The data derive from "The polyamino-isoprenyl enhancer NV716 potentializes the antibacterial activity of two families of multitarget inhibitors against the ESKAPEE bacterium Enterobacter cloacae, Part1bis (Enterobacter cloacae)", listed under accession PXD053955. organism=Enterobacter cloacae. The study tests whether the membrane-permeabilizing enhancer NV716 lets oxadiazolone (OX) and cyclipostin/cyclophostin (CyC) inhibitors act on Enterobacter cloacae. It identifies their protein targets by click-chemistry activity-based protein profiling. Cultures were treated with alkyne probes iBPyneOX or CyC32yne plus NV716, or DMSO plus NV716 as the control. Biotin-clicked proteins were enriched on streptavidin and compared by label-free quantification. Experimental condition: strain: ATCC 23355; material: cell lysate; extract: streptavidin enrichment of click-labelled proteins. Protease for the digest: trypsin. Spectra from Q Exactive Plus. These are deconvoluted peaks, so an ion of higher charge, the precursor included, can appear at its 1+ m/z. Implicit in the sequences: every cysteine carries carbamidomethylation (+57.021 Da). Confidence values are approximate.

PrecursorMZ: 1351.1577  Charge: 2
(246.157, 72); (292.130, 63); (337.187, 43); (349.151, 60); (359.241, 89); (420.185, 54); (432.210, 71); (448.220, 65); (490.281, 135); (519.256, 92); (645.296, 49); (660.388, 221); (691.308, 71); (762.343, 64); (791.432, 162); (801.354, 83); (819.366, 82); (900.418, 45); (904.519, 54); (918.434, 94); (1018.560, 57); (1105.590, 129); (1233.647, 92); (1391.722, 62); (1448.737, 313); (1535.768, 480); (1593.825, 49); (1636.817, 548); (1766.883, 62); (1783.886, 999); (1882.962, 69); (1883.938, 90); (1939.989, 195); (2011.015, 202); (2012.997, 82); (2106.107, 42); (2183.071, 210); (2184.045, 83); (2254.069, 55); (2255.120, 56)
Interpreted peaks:
mz,ion
246.157,y2 +AR
359.241,y3 +L
490.281,y4 +M
660.388,y6 +GL
791.432,y7 +M
904.519,y8 +L
1018.560,y9 +N
1105.590,y10 +S
1233.647,y11 +Q
1391.722,y13 +GT
1448.737,y14 +G
1535.768,y15 +S
1636.817,y16 +T
1783.886,y17 +F
1882.962,y18 +V
1939.989,y19 +G
2011.015,y20 +A
2183.071,y22 +GD
448.220,b4
519.256,b5 +A
691.308,b7 +GD
762.343,b8 +A
819.366,b9 +G
918.434,b10 +V
801.354,b9-H2O
900.418,b10-H2O
292.130,int YQ
349.151,int GYQ
Best match: VGYQAGDAGVFTSGGTQSNLMGLMLAR (confident, 99%)
Modifications: none; Elemental formula: C115H185N33O38S2; Calculated monoisotopic mass: 2700.3000 Da; Precursor mass error: +0.3 ppm; Bonds covered: 19 of 26; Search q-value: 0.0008; Measured neutral mass: 2700.301 Da; Stretches of unproven order: V1-Q4, G6-D7, G15-T16, G22-L23, A26-R27